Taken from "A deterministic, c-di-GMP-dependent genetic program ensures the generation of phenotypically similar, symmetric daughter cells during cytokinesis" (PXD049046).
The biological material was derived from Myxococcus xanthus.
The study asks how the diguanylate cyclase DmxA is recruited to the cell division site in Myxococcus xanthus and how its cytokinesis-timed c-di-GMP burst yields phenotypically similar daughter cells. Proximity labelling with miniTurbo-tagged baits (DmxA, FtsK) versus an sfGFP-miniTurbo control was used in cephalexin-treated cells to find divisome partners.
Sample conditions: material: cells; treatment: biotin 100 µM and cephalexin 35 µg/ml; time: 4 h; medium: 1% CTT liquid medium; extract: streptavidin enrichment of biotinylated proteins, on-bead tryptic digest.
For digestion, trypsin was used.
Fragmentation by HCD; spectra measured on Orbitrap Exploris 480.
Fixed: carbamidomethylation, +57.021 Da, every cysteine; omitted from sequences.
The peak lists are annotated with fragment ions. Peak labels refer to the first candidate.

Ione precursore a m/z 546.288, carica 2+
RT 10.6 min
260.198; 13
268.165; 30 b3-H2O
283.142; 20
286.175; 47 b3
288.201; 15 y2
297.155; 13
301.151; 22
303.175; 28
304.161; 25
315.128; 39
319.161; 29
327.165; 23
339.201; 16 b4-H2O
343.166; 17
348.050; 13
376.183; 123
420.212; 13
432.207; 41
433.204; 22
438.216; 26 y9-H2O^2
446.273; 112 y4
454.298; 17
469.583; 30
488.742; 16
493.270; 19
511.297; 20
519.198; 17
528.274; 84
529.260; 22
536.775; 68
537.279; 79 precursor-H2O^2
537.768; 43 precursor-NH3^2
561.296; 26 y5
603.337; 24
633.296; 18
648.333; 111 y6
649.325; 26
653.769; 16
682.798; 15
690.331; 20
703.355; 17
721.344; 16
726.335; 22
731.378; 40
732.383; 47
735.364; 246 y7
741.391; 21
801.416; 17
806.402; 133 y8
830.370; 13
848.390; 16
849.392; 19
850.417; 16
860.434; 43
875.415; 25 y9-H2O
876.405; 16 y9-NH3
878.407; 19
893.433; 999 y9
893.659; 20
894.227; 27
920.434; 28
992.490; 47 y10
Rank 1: VVSASSDGTLR (very high, 99%)
Modified residues: none; Observed mass: 1090.561 Da